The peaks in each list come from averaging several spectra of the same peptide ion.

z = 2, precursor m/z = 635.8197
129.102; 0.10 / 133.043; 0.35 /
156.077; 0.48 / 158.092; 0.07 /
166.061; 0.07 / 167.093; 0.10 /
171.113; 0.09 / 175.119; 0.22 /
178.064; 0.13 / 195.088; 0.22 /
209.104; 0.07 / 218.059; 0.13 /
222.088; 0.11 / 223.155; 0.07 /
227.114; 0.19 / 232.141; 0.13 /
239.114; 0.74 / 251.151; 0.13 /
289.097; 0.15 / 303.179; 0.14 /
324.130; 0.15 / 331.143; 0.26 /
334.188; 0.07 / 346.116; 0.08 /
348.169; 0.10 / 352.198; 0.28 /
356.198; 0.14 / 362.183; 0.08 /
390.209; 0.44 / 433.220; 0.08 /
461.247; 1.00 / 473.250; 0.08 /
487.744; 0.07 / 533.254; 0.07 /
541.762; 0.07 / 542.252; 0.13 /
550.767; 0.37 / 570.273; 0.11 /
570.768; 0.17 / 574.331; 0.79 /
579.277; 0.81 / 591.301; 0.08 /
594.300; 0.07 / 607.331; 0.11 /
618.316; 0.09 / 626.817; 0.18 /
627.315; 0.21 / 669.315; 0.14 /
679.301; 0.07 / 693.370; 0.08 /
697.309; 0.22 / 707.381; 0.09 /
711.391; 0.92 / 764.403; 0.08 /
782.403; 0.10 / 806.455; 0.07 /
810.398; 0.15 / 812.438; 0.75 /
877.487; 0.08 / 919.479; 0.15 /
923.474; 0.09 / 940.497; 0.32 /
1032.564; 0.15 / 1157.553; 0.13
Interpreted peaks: 133.043 = C(cam) immonium, 158.092 = y1-NH3+, 171.113 = b2+, 175.119 = y1+, 218.059 = int GC(+57.02), 223.155 = int HL-CO, 232.141 = y2+, 239.114 = int TH, 251.151 = int HL, 289.097 = int C(+57.02)Q, 303.179 = y3+, 331.143 = b3+, 334.188 = int THL-H2O, 346.116 = int GC(+57.02)Q, 352.198 = int THL, 356.198 = y7++, 390.209 = y4+, 461.247 = y5+, 541.762 = y10-H2O++, 550.767 = y10++, 570.273 = y11-H2O++, 570.768 = y11-NH3++, 574.331 = y6+, 579.277 = y11++, 626.817 = prec-H2O++, 627.315 = prec-H2O++ isotope, 669.315 = a6+, 679.301 = b6-H2O+, 697.309 = b6+, 711.391 = y7+, 782.403 = a7+, 810.398 = b7+, 812.438 = y8+, 923.474 = y9-NH3+, 940.497 = y9+, 1157.553 = y11+
Assignment: IGC(+57.02)QTHLASAGR (99%)
Mods: carbamidomethylation on C3
Elemental formula: C51H87N19O17S
Calculated monoisotopic mass: 1269.6248 Da
Intensity explained: 75%
Cleavages seen: 11 of 11

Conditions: The sample was prepared from Escherichia coli. MS/MS fragmentation: HCD.